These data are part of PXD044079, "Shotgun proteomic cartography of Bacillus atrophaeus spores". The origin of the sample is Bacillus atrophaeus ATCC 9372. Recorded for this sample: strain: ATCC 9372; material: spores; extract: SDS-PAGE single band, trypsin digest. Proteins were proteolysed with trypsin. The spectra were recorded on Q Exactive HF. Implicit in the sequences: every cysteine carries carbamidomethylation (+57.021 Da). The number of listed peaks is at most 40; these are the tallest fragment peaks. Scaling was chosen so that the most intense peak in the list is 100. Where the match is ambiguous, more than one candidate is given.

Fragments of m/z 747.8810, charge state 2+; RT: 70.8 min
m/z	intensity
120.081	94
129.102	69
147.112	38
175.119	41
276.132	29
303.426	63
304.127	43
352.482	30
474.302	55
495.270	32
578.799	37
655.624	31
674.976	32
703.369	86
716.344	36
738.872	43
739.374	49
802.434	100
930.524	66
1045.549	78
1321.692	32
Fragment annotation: 175.119 y1, 474.302 y4, 703.369 y6, 802.434 y7, 930.524 y8, 1045.549 y9, 578.799 y10-NH3^2, 304.127 b3-H2O, 738.872 precursor-H2O^2, 739.374 precursor-NH3^2, 276.132 int(FQ), 120.081 imm F
Top hit: SSFQDKVNDLVSR, 0.99
Mods: none | Calculated mass: 1493.7474 Da | Matched intensity: 66% | Protein match: Signal recognition particle receptor FtsY (ftsY, A0ABM5LWI3) | Measured neutral mass: 1493.747 Da | Order not fixed by the main ion series: S1-Q4, N8-D9, L10-S12